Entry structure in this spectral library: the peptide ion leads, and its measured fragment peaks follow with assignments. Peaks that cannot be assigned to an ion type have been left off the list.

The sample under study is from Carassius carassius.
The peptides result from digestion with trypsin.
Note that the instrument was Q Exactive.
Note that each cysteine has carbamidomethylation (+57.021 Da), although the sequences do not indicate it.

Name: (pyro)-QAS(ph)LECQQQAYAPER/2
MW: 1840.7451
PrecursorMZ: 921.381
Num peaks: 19
155.081 3 a2
175.119 16 y1
289.095 5 internal CQ
365.183 19 b4-98
384.187 5 y3-17
401.214 100 y3
472.250 67 y4
494.225 15 b5-98
592.194 8 b5
635.317 31 y5
706.349 19 y6
782.317 6 b7-98
834.405 21 y7
910.370 7 b8-98
962.463 24 y8
1090.528 8 y9
1109.466 27 b10-98
1207.440 9 b10
1250.555 40 y10
Probability correct: 99%

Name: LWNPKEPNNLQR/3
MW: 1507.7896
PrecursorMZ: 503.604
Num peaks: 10
159.092 9 imm W
175.119 22 y1
272.174 23 a2
300.172 8 b2
303.175 6 y2
355.197 6 internal PKE
741.402 100 y6
870.435 44 y7
1095.586 29 y9
1209.627 55 y10
Probability correct: 99%

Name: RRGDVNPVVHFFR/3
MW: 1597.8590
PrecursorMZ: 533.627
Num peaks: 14
175.119 3 y1
243.132 6 b4^2
349.687 4 b6^2
527.951 4 prec-17^3
565.812 1 b10^2
606.314 5 y4
681.343 3 b6-17
698.364 1 b6
705.382 8 y5
795.418 5 b7
894.486 5 b8
901.501 2 y7
993.566 4 b9
1598.862 100 prec
Probability correct: 99%